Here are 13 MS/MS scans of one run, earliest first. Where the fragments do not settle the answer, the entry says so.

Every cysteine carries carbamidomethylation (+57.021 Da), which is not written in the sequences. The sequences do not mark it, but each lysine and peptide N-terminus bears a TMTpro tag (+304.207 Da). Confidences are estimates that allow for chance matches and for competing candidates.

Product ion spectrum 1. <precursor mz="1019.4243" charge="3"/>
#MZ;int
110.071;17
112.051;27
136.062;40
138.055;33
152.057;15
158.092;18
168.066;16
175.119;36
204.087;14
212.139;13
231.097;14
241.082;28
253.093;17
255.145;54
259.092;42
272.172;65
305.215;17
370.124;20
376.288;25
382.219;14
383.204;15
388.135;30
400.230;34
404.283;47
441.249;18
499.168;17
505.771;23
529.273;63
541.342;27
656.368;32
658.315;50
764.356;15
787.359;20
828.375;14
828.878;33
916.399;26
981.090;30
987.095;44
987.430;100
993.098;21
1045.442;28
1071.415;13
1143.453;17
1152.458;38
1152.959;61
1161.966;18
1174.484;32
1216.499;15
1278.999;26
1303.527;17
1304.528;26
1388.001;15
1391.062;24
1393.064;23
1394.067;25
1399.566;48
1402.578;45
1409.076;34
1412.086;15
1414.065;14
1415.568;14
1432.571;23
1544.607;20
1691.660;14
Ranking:
1. VHDRS[+79.9663]EEEEEEEEEEEEEQPR (99%)
Mass error: +4.4 ppm; From protein: DDB1- and CUL4-associated factor 8 (DCAF8, Q5TAQ9)
Labelled peaks: {"110.07": "imm H", "158.09": "y1-NH3", "175.12": "y1", "231.10": "int EE-CO", "241.08": "int EE-H2O", "253.09": "int HD", "255.15": "y2-NH3", "259.09": "int EE", "272.17": "y2", "305.22": "intact tag", "370.12": "int EEE-H2O", "376.29": "a1", "382.22": "y3-H2O", "383.20": "y3-NH3", "388.14": "int EEE", "400.23": "y3", "404.28": "b1", "441.25": "b5-H3PO4^2", "505.77": "b6-H3PO4^2", "529.27": "y4", "541.34": "b2", "656.37": "b3", "658.32": "y5", "787.36": "y6", "828.38": "b11-H3PO4^2", "916.40": "y7", "1045.44": "y8", "1174.48": "y9", "1303.53": "y10", "1304.53": "y10+i", "1432.57": "y11"}

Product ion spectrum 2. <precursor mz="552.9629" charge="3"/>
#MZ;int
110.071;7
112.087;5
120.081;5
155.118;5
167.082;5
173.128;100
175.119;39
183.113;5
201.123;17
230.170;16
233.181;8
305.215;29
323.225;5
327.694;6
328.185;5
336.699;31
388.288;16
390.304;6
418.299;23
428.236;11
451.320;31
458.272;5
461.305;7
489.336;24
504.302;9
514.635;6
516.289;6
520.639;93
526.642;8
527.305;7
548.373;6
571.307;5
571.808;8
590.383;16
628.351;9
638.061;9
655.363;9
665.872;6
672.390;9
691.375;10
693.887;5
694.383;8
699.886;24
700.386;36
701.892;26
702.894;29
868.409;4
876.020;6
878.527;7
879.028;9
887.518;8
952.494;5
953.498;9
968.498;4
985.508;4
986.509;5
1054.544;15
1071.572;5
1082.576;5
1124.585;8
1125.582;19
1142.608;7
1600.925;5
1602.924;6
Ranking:
1. LATLS[+79.9663]DQVNRR (98%)
Mass error: -0.7 ppm; From protein: Unconventional myosin-XVIIIa (MYO18A, Q92614)
Labelled peaks: {"112.09": "imm R-NH3", "175.12": "y1", "305.22": "intact tag", "328.19": "y5-NH3^2", "336.70": "y5^2", "390.30": "a1", "418.30": "b1", "428.24": "y3-NH3", "489.34": "b2", "527.31": "y4-NH3", "571.31": "y10-H3PO4^2", "590.38": "b3", "655.36": "y5-NH3", "672.39": "y5", "887.52": "b6-H3PO4"}

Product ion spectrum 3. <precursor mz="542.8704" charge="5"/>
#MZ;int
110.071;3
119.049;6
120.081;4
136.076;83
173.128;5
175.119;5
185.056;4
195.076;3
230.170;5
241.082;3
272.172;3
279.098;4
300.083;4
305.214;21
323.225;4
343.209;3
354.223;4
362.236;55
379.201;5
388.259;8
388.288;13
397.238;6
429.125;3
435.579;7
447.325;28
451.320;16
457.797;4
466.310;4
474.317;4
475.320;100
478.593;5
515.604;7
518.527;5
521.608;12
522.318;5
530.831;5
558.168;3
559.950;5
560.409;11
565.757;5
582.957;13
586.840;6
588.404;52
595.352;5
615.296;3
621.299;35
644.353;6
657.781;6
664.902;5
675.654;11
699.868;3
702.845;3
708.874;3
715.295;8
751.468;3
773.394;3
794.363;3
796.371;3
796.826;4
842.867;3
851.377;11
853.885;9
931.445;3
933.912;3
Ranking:
1. GLLYDS[+79.9663]DEEDEERPARK (99%)
Mass error: +0.4 ppm; From protein: DNA replication licensing factor MCM2 (MCM2, P49736)
Labelled peaks: {"136.08": "imm Y", "279.10": "int YD", "305.21": "intact tag", "354.22": "y6^3", "362.24": "b1", "388.26": "y4^2", "397.24": "y7^3", "435.58": "y8^3", "447.33": "a2", "451.32": "y1", "457.80": "y5-NH3^2", "466.31": "y5^2", "475.32": "b2", "478.59": "y9^3", "521.61": "y10^3", "522.32": "y6-NH3^2", "530.83": "y6^2", "559.95": "y11^3", "560.41": "a3", "586.84": "y7-NH3^2", "588.40": "b3", "595.35": "y7^2", "644.35": "y8-NH3^2", "708.87": "y9-NH3^2", "751.47": "b4", "773.39": "y10-NH3^2", "931.45": "y13-H3PO4^2"}

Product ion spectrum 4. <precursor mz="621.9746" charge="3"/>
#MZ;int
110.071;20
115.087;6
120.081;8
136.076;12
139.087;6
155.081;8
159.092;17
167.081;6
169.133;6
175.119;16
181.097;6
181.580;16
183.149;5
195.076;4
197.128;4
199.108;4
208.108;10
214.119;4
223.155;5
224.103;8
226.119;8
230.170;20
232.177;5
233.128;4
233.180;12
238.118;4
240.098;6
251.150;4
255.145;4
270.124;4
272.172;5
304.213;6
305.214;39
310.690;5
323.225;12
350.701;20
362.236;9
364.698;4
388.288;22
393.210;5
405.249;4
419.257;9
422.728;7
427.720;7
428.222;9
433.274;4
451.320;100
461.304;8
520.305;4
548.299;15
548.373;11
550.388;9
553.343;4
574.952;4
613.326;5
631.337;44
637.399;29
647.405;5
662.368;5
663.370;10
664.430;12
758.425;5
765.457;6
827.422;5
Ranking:
1. GGET[+79.9663]PGSEQWK (98%)
Mass error: -2.2 ppm; From protein: C-Jun-amino-terminal kinase-interacting protein 4 (SPAG9, O60271)
Labelled peaks: {"159.09": "imm W", "305.21": "intact tag", "310.69": "y2-NH3^2", "362.24": "b1", "419.26": "b2", "451.32": "y1", "520.31": "a3", "548.30": "b3", "631.34": "b4-H3PO4", "637.40": "y2", "765.46": "y3"}

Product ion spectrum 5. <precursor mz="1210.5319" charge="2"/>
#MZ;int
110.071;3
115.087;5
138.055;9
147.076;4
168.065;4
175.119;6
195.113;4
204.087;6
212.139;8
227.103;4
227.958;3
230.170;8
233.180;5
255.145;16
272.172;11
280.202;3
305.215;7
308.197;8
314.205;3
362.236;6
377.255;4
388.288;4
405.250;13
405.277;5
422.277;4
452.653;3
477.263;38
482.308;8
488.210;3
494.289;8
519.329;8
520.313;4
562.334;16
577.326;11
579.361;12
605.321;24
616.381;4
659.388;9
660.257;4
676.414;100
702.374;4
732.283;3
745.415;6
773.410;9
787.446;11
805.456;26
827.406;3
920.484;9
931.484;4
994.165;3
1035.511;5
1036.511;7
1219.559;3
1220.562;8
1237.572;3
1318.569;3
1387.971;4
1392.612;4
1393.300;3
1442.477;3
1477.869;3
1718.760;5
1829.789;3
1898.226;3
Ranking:
1. GDQPAASGDS[+79.9663]DDDEPPPLPR (50%)
2. GDQPAAS[+79.9663]GDSDDDEPPPLPR (45%)
The doubt is over which residue is modified.
From protein: Membrane-associated progesterone receptor component 1 (PGRMC1, O00264)
Labelled peaks for the leading candidate: {"175.12": "y1", "195.11": "int PP", "227.10": "int EP", "255.15": "y2-NH3", "272.17": "y2", "305.22": "intact tag", "308.20": "int PPL", "362.24": "b1", "405.25": "int PPPL", "477.26": "b2", "482.31": "y4", "562.33": "y5-NH3", "577.33": "a3", "579.36": "y5", "605.32": "b3", "659.39": "y6-NH3", "676.41": "y6", "702.37": "b4", "745.42": "a5", "773.41": "b5", "787.45": "y7-H2O", "805.46": "y7", "920.48": "y8", "931.48": "b7", "1035.51": "y9", "1219.56": "y11-H3PO4"}

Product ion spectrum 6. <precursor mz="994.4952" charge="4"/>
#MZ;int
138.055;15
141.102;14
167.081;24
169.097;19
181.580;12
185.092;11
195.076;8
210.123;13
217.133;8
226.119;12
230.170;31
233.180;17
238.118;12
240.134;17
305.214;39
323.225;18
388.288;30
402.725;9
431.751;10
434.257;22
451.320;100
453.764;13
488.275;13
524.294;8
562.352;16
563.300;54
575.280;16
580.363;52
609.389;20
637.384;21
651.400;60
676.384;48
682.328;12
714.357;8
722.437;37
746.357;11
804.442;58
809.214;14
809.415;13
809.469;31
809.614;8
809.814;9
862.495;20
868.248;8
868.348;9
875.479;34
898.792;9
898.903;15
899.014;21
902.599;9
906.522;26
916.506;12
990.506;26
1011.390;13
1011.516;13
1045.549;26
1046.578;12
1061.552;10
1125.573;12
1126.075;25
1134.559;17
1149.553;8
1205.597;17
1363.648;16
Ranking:
1. EELQANGSAPAADKEEPAAAGSGAAS[+79.9663]PSAAEK (85%)
Mass error: -5.3 ppm; From protein: Myristoylated alanine-rich C-kinase substrate (MARCKS, P29966)
Labelled peaks: {"141.10": "int AP-CO", "167.08": "int PS-H2O", "169.10": "int AP", "185.09": "int PS", "240.13": "int APA", "305.21": "intact tag", "434.26": "b1", "451.32": "y1", "453.76": "y6^2", "488.28": "y7-H3PO4^2", "562.35": "y2-H2O", "563.30": "b2", "580.36": "y2", "651.40": "y3", "676.38": "b3", "722.44": "y4", "804.44": "b4", "809.47": "y5", "875.48": "b5", "906.52": "y6", "916.51": "int PAADKE", "1046.58": "y8-H3PO4"}

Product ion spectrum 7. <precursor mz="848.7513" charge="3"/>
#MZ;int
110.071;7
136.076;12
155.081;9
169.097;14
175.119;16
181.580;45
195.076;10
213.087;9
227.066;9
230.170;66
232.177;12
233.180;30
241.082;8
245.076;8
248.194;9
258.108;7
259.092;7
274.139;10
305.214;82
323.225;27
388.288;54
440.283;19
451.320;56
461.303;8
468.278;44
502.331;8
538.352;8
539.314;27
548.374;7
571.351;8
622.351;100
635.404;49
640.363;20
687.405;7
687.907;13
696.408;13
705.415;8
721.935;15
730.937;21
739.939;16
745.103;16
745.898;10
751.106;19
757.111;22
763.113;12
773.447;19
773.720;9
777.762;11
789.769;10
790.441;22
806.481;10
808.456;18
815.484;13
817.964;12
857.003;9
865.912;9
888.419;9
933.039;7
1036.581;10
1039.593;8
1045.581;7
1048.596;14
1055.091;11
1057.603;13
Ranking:
1. YADLT[+79.9663]EDQLPSYESPK (40%)
2. YADLTEDQLPS[+79.9663]YESPK (25%)
3. YADLTEDQLPSY[+79.9663]ESPK (25%)
The doubt is over which residue is modified.
From protein: Probable phosphoglycerate mutase 4 (PGAM4, Q8N0Y7)
Labelled peaks for the leading candidate: {"136.08": "imm Y", "305.21": "intact tag", "440.28": "a1", "451.32": "y1", "468.28": "b1", "539.31": "b2", "548.37": "y2", "635.40": "y3"}

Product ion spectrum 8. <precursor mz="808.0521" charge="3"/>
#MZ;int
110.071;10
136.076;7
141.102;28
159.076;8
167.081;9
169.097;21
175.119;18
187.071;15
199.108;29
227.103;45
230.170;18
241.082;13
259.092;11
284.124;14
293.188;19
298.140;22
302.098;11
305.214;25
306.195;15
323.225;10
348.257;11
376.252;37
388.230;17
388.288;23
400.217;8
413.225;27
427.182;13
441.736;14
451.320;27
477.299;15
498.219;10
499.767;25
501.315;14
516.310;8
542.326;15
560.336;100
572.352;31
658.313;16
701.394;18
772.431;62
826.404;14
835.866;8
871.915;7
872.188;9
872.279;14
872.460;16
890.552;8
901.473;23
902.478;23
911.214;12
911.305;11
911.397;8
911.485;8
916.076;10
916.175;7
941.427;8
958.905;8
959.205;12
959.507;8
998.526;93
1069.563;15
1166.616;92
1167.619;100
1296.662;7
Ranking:
1. ATT[+79.9663]PADGEEPAPEAEALAAAR (98%)
Mass error: -1.7 ppm; From protein: EKC/KEOPS complex subunit TP53RK (TP53RK, Q96S44)
Labelled peaks: {"141.10": "int PA-CO", "159.08": "int AD-CO", "169.10": "int PA", "175.12": "y1", "187.07": "int AD", "199.11": "int EP-CO", "227.10": "int EP", "241.08": "int EE-H2O", "259.09": "int EE", "284.12": "int PAD", "298.14": "int EPA", "302.10": "int DGE", "305.21": "intact tag", "348.26": "a1", "376.25": "b1", "388.23": "y4", "427.18": "int EEPA", "477.30": "b2", "498.22": "int PEAEA", "499.77": "y10^2", "501.32": "y5", "560.34": "b3-H3PO4", "572.35": "y6", "658.31": "b3", "701.39": "y7", "772.43": "y8", "826.40": "b5", "901.47": "y9", "902.48": "y9+i", "941.43": "b6", "998.53": "y10", "1069.56": "y11", "1166.62": "y12", "1167.62": "y12+i"}

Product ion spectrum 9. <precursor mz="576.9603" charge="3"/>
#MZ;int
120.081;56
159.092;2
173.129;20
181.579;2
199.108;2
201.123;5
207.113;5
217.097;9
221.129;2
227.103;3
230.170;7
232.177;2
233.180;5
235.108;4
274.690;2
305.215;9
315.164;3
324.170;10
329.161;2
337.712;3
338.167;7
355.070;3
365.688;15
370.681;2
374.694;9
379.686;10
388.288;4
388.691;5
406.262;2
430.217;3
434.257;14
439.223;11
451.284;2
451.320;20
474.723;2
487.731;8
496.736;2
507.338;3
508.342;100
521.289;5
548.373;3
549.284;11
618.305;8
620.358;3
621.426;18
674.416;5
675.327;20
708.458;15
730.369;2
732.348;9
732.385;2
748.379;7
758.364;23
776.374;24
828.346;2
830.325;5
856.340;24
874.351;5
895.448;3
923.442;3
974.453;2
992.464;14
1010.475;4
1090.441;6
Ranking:
1. EDS[+79.9663]GTFSLGK (99%)
Mass error: -2.2 ppm; From protein: Interferon-inducible double-stranded RNA-dependent protein kinase activator A (PRKRA, O75569)
Labelled peaks: {"120.08": "imm F", "173.13": "int SL-CO", "201.12": "int SL", "207.11": "int FS-CO", "217.10": "int FS-H2O", "235.11": "int FS", "305.22": "intact tag", "406.26": "a1", "434.26": "b1", "451.32": "y1", "508.34": "y2", "521.29": "a2", "549.28": "b2", "618.31": "b3-H3PO4", "621.43": "y3", "675.33": "b4-H3PO4", "708.46": "y4", "776.37": "b5-H3PO4", "856.34": "b5-H2O", "874.35": "b5", "923.44": "b6-H3PO4", "1010.48": "b7-H3PO4", "1090.44": "b7-H2O"}

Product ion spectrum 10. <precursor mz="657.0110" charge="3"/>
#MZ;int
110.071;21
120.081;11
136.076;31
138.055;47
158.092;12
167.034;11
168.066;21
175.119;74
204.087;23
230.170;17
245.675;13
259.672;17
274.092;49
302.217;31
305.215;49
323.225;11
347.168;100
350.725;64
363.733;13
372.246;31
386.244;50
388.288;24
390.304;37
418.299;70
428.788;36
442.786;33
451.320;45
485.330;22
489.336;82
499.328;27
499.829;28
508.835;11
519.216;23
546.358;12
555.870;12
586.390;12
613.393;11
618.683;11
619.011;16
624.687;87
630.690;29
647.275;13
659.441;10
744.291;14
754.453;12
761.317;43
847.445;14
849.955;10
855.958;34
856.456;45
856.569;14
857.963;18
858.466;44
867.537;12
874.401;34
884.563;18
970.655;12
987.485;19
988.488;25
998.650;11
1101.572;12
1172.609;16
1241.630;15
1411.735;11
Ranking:
1. RGIS[+79.9663]ALLLNQGDGDR (99%)
Mass error: -0.1 ppm; From protein: Sodium/calcium exchanger 2 (SLC8A2, Q9UPR5)
Labelled peaks: {"158.09": "y1-NH3", "175.12": "y1", "259.67": "b2^2", "305.22": "intact tag", "347.17": "y3", "350.73": "b4-H3PO4^2", "386.24": "b5-H3PO4^2", "442.79": "b6-H3PO4^2", "499.33": "b7-H3PO4^2", "499.83": "b7-H3PO4^2+i", "519.22": "y5", "555.87": "b8-H3PO4^2", "647.28": "y6", "744.29": "y7-NH3", "761.32": "y7", "874.40": "y8", "884.56": "b6-H3PO4", "987.49": "y9"}

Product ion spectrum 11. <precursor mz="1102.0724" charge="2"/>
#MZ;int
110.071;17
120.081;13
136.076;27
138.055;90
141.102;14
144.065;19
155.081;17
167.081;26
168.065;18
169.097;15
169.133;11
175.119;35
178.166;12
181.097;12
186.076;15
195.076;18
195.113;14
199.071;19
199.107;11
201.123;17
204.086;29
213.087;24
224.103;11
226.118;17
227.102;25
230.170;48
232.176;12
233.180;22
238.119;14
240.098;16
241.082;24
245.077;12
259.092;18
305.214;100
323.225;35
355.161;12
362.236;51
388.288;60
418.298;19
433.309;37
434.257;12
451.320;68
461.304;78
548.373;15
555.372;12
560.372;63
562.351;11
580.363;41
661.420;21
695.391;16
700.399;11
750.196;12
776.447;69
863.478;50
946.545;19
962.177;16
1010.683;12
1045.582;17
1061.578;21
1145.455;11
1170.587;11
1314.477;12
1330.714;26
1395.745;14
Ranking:
1. GVVTNGLDLS[+79.9663]PADEK (90%)
Mass error: -5.8 ppm; From protein: Neurofilament medium polypeptide (NEFM, P07197)
Labelled peaks: {"305.21": "intact tag", "362.24": "b1", "433.31": "a2", "451.32": "y1", "461.30": "b2", "560.37": "b3", "562.35": "y2-H2O", "580.36": "y2", "661.42": "b4", "695.39": "y3", "863.48": "y5", "1045.58": "y7-H3PO4", "1330.71": "y10-H3PO4"}

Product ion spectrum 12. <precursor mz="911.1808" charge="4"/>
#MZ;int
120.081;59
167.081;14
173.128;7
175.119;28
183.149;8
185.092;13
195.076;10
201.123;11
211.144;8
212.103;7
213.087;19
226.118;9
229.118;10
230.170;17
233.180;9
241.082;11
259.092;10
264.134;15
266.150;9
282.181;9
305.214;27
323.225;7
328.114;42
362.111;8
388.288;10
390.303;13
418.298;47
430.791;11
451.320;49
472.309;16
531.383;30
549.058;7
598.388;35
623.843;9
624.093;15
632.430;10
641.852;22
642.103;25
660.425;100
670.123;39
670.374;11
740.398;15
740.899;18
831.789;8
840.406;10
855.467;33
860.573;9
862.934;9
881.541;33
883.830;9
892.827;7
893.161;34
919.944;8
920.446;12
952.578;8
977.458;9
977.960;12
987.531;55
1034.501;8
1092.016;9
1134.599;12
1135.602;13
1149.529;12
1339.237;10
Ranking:
1. ILEPDDFLDDLDDEDYEEDT[+79.9663]PKRR (90%)
Mass error: -0.4 ppm; From protein: Zinc finger protein ubi-d4 (DPF2, Q92785)
Labelled peaks: {"120.08": "imm F", "175.12": "y1", "305.21": "intact tag", "328.11": "int PDD", "390.30": "a1", "418.30": "b1", "430.79": "y4^2", "472.31": "y5-H3PO4^2", "531.38": "b2", "632.43": "a3", "660.43": "b3", "740.40": "y9-H3PO4^2", "740.90": "y9-H3PO4^2+i", "860.57": "y4", "919.94": "y12-H3PO4^2", "920.45": "y12-H3PO4^2+i", "977.46": "y13-H3PO4^2", "977.96": "y13-H3PO4^2+i", "987.53": "b6", "1134.60": "b7", "1135.60": "b7+i"}

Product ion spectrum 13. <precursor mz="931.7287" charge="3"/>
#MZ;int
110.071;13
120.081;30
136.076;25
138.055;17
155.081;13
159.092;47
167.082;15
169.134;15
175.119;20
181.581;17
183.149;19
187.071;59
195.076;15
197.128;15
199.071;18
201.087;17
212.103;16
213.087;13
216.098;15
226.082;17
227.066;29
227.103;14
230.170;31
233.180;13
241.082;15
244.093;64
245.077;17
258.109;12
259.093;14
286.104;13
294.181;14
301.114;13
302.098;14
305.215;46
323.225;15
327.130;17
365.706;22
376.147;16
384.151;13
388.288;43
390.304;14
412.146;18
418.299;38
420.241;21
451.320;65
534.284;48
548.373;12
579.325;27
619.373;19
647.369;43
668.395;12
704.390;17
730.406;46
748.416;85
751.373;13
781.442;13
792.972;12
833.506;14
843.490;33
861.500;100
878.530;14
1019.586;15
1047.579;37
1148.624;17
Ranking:
1. DNLTLWTS[+79.9663]DTQGDEAEAGEGGEN (50%)
2. DNLTLWTSDT[+79.9663]QGDEAEAGEGGEN (35%)
The doubt is over which residue is modified.
From protein: 14-3-3 protein zeta/delta (YWHAZ, P63104)
Labelled peaks for the leading candidate: {"159.09": "imm W", "244.09": "y2-H2O", "245.08": "y2-NH3", "258.11": "int EAG", "301.11": "y3-H2O", "302.10": "y3-NH3", "305.22": "intact tag", "376.15": "y4", "420.24": "b1", "534.28": "b2", "619.37": "a3", "647.37": "b3", "730.41": "b4-H2O", "748.42": "b4", "833.51": "a5", "843.49": "b5-H2O", "861.50": "b5", "1019.59": "a6", "1047.58": "b6", "1148.62": "b7"}

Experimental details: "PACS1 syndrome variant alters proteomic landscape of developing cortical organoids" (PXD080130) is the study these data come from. Taxon: Homo sapiens. Conditions of this sample: material: cortical organoids. Protease used: trypsin. Measured on Orbitrap Fusion Lumos (HCD).